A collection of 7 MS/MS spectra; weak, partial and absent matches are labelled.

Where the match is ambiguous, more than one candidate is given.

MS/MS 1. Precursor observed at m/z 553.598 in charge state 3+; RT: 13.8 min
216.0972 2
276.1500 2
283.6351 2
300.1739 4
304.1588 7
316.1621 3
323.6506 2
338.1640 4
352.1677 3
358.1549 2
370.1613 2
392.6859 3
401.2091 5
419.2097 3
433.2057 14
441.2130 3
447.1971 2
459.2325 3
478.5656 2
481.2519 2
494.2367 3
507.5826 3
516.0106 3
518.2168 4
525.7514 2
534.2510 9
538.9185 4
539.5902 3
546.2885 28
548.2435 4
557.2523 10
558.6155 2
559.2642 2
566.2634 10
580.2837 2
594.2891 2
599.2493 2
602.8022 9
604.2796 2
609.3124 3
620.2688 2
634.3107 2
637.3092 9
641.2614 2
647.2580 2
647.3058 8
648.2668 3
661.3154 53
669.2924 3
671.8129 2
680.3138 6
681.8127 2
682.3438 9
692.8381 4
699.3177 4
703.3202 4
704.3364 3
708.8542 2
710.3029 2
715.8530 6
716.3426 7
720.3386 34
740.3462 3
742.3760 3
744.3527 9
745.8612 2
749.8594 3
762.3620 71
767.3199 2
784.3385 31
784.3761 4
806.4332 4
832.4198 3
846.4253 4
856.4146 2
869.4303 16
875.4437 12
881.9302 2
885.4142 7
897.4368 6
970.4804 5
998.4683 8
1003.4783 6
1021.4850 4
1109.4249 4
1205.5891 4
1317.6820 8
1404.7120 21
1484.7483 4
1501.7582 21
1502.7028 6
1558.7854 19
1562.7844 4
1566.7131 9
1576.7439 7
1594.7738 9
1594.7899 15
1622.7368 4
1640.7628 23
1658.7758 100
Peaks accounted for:
m/z 304.1588: y2
m/z 433.2057: y3
m/z 546.2885: y4
m/z 661.3154: y5
m/z 762.3620: y6
m/z 875.4437: y7
m/z 680.3138: y11++
m/z 566.2634: b4
m/z 283.6351: b4++
m/z 637.3092: b5
m/z 784.3385: b6
m/z 897.4368: b7
m/z 998.4683: b8
m/z 557.2523: b9++
m/z 744.3527: y6-H2O
m/z 419.2097: b3-H2O
m/z 620.2688: b5-NH3
m/z 720.3386: b6-CH4SO
m/z 767.3199: b6-NH3
m/z 548.2435: b9-H2O++
m/z 609.3124: a5
m/z 869.4303: a7
m/z 970.4804: a8
m/z 1658.7758: precursor
Top hit: NK(cam)HEAM(ox)ITDLEER
Assignment confidence: 0.50
Competing matches: (cam)-NKHEAM(ox)ITDLEER - 0.15

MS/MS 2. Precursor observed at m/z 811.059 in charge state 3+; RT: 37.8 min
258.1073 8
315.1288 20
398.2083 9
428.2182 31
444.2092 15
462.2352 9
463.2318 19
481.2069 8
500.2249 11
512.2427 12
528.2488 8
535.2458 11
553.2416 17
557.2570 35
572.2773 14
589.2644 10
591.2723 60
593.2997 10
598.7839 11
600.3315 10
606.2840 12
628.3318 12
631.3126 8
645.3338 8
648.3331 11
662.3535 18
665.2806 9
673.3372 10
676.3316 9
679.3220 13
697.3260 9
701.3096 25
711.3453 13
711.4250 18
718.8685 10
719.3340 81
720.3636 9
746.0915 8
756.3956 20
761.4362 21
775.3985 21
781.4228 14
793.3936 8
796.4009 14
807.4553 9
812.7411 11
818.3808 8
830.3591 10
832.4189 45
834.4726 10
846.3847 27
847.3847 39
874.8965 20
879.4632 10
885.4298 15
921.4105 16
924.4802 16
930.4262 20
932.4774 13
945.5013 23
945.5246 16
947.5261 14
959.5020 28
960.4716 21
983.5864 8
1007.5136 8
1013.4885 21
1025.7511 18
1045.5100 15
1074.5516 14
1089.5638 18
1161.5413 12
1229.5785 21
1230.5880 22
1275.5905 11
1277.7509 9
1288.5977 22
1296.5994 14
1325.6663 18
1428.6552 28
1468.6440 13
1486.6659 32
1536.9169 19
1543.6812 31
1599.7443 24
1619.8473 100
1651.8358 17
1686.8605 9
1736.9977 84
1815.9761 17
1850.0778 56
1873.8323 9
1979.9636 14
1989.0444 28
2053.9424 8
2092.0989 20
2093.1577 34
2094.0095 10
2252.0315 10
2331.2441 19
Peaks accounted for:
m/z 462.2352: y3
m/z 591.2723: y4
m/z 719.3340: y5
m/z 832.4189: y6
m/z 945.5013: y7
m/z 1074.5516: y8
m/z 258.1073: b3
m/z 315.1288: b4
m/z 428.2182: b5
m/z 557.2570: b6
m/z 885.4298: b9
m/z 1013.4885: b10
m/z 1229.5785: b12
m/z 1486.6659: b14
m/z 1599.7443: b15
m/z 701.3096: y5-H2O
m/z 593.2997: y9-NH3++
m/z 1468.6440: b14-H2O
m/z 1230.5880: b12 iso1
Top hit: DAAGLESQLQDTQELLQEE(cam)TR
Assignment confidence: 0.65
Competing matches: DAAGLESQLQDTQELLQE(cam)ETR - 0.05

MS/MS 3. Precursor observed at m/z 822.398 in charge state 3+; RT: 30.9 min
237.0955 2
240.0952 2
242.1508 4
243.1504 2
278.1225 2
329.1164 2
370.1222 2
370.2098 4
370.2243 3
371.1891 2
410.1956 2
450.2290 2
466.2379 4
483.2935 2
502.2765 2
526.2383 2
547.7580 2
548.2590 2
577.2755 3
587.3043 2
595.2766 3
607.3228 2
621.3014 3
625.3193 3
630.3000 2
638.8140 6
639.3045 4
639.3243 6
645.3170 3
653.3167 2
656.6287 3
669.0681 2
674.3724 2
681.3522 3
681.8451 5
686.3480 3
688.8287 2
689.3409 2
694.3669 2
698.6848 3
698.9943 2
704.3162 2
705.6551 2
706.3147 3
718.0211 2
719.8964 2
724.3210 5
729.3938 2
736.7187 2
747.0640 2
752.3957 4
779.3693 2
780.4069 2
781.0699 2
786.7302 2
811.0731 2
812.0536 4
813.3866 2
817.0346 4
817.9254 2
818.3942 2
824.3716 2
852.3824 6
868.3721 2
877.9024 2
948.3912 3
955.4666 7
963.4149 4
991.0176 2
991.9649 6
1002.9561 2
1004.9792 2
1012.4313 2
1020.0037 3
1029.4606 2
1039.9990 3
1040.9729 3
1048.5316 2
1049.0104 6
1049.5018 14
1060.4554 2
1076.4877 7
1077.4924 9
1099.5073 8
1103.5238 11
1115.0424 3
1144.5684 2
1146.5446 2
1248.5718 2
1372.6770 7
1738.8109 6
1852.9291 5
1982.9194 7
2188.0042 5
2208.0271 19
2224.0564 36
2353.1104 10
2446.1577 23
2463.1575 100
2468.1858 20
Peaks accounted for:
m/z 466.2379: y3
m/z 595.2766: y4
m/z 724.3210: y5
m/z 852.3824: y6
m/z 963.4149: y7
m/z 1076.4877: y8
m/z 1982.9194: y15
m/z 991.9649: y15++
m/z 2224.0564: y17
m/z 242.1508: b2
m/z 370.2098: b3
m/z 483.2935: b4
m/z 638.8140: b10++
m/z 577.2755: y4-H2O
m/z 706.3147: y5-H2O
m/z 1039.9990: y16-NH3++
m/z 1103.5238: y17-H2O++
m/z 630.3000: b10-NH3++
m/z 1372.6770: b11-NH3
m/z 686.3480: b11-H2O++
m/z 1852.9291: b15-H2O
m/z 1077.4924: y8 iso1
Top hit: LQQLFNHTM(ox)FILE(-h2o)QEEYQR
Assignment confidence: 0.75
Competing matches: LQQLFNHT(-h2o)M(ox)FILEQEEYQR - 0.10

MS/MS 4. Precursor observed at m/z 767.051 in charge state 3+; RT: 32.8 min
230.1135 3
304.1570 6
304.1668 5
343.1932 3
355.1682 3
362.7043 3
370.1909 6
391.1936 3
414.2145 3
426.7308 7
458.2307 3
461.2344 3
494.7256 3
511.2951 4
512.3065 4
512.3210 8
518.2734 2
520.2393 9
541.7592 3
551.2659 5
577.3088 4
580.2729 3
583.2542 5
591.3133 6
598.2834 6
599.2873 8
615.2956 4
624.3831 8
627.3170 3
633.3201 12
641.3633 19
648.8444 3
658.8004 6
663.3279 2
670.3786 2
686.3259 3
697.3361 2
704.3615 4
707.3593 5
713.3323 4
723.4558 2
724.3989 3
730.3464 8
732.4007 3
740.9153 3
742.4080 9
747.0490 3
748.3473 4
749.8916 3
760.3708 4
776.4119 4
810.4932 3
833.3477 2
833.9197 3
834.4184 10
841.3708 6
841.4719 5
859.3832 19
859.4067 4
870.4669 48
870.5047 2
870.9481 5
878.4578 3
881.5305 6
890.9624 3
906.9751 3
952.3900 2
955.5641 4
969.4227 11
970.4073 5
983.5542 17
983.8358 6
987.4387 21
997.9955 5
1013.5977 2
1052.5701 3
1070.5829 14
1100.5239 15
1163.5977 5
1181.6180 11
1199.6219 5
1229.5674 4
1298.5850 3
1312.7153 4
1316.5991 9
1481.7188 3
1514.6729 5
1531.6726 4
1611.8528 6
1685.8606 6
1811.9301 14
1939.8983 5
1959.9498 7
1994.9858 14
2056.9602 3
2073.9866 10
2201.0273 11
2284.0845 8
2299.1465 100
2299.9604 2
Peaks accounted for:
m/z 304.1570: y2
m/z 391.1936: y3
m/z 520.2393: y4
m/z 633.3201: y5
m/z 748.3473: y6
m/z 859.3832: y7
m/z 987.4387: y8
m/z 1100.5239: y9
m/z 1229.5674: y10
m/z 615.2956: y10++
m/z 1316.5991: y11
m/z 658.8004: y11++
m/z 512.3210: b4
m/z 641.3633: b5
m/z 742.4080: b6
m/z 870.4669: b7
m/z 983.5542: b8
m/z 1070.5829: b9
m/z 1199.6219: b10
m/z 1312.7153: b11
m/z 776.4119: b13++
m/z 833.9197: b14++
m/z 730.3464: y6-H2O
m/z 841.3708: y7-H2O
m/z 969.4227: y8-H2O
m/z 970.4073: y8-NH3
m/z 541.7592: y9-H2O++
m/z 1298.5850: y11-H2O
m/z 724.3989: b6-H2O
m/z 362.7043: b6-H2O++
m/z 426.7308: b7-H2O++
m/z 1052.5701: b9-H2O
m/z 1181.6180: b10-H2O
m/z 591.3133: b10-H2O++
m/z 955.5641: a8
m/z 2299.1465: precursor
m/z 230.1135: internal TQ
Top hit: IRELETQISELQE(-h2o)DLESER
Assignment confidence: 0.80
Competing matches: IRELETQISELQED(-h2o)LESER - 0.10
Organism: Mus musculus

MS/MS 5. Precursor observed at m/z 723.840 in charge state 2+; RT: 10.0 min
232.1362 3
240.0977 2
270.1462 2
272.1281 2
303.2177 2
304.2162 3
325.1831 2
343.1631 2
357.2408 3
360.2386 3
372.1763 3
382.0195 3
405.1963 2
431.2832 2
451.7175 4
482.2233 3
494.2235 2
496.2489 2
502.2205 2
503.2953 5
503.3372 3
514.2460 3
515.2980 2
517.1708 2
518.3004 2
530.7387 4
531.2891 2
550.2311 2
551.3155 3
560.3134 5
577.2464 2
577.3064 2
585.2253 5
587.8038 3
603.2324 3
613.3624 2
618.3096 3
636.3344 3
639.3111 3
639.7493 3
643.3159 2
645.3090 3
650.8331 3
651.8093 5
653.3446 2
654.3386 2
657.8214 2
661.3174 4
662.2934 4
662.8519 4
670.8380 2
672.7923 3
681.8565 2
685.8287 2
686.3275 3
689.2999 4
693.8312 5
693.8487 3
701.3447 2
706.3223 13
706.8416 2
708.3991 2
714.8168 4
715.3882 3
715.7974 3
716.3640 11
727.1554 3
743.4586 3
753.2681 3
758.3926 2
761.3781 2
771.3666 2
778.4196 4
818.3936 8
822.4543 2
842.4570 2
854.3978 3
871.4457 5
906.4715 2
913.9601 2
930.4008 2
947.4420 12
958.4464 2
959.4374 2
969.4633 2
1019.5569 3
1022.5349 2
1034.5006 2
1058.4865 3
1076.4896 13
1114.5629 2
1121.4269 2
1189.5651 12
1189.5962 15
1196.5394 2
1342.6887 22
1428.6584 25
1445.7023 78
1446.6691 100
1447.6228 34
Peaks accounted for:
m/z 360.2386: y2
m/z 560.3134: y4
m/z 818.3936: y6
m/z 947.4420: y7
m/z 1076.4896: y8
m/z 1189.5651: y9
m/z 930.4008: y7-NH3
m/z 1058.4865: y8-H2O
m/z 240.0977: b2-H2O
m/z 482.2233: b4-H2O
m/z 1446.6691: precursor
Top hit: EQLEEEEEAK(cam)R
Assignment confidence: 0.10
Competing matches: EQLEEE(cam)EEAKR - 0.10; EQLEEEE(cam)EAKR - 0.10; EQLEEEEE(cam)AKR - 0.05

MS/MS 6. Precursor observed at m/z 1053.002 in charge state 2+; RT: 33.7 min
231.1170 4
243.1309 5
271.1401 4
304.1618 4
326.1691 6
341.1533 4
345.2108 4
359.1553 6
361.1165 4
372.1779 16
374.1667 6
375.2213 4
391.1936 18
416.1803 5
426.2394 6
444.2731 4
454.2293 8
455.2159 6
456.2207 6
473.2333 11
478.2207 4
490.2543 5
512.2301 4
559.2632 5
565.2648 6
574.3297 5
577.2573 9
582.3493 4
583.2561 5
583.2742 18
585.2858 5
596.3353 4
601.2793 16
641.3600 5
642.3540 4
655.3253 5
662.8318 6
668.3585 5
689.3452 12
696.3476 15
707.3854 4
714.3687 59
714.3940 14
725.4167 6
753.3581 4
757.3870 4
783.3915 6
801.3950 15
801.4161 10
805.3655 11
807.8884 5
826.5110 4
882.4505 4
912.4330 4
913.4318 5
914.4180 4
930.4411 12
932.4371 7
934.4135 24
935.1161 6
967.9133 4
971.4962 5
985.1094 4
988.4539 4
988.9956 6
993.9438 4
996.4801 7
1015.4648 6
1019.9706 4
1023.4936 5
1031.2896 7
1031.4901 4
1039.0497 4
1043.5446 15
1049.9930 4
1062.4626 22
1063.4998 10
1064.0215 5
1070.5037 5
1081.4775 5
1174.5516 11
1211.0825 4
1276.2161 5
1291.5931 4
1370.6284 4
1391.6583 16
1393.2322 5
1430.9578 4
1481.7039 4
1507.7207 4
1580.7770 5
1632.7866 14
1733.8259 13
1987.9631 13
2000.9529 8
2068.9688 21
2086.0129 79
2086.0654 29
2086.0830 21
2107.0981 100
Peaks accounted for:
m/z 304.1618: y2
m/z 391.1936: y3
m/z 577.2573: y4
m/z 805.3655: y6
m/z 934.4135: y7
m/z 1062.4626: y8
m/z 1632.7866: y13
m/z 1733.8259: y14
m/z 243.1309: b2
m/z 372.1779: b3
m/z 473.2333: b4
m/z 601.2793: b5
m/z 714.3687: b6
m/z 801.3950: b7
m/z 930.4411: b8
m/z 1043.5446: b9
m/z 374.1667: y3-NH3
m/z 807.8884: y13-H2O++
m/z 455.2159: b4-H2O
m/z 583.2742: b5-H2O
m/z 696.3476: b6-H2O
m/z 783.3915: b7-H2O
m/z 912.4330: b8-H2O
m/z 913.4318: b8-NH3
m/z 359.1553: internal ETQ
Top hit: ELETQISELQEDLE(cam)SER
Assignment confidence: 0.75

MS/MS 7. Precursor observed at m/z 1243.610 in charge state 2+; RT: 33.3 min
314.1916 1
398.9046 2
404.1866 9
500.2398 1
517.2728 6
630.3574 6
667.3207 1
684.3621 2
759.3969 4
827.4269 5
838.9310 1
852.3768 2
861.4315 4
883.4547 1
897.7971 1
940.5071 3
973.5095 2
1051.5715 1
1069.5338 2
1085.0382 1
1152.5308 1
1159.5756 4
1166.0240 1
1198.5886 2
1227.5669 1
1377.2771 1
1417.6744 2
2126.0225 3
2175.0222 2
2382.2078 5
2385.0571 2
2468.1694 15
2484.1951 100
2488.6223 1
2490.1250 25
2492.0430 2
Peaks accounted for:
m/z 404.1866: y3
m/z 517.2728: y4
m/z 630.3574: y5
m/z 759.3969: y6
m/z 1159.5756: y10
m/z 1417.6744: y12
m/z 684.3621: b6
m/z 827.4269: b7
m/z 940.5071: b8
m/z 1069.5338: b9
m/z 1198.5886: b10
m/z 500.2398: y4-NH3
m/z 667.3207: b6-NH3
Top hit: IAQLEEE(me)LEEEQGNTELINDR
Assignment confidence: 0.80

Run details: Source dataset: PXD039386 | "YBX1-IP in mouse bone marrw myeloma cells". This one is from Mus musculus. Sample details: material: bone marrow myeloma cells; treatment: immunoprecipitation with anti-YBX1 antibody; extract: YBX1 immunoprecipitate, in-gel trypsin digest. Protease: trypsin. Acquisition: CID on Q Exactive HF.